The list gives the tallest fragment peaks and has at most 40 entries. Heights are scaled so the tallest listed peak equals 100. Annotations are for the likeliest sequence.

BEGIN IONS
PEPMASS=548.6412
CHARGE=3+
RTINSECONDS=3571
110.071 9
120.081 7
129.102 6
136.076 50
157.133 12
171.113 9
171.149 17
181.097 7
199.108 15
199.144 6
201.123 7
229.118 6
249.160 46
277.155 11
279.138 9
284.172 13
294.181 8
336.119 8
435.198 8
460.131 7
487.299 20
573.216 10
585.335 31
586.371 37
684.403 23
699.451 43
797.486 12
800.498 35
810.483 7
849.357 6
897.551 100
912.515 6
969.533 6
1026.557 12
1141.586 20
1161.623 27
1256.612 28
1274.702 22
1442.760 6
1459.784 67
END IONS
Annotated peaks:
1161.623 → y10
1274.702 → y11
1459.784 → y13
1442.760 → y13-NH3
157.133 → a2
Suggested sequence: ALGQIGSELTTELRR
Match confidence: toss-up
Alternative assignments: none close
Observed mass: 1642.902 Da

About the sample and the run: Digestion protease: trypsin. Instrument for these spectra: Orbitrap Exploris 480.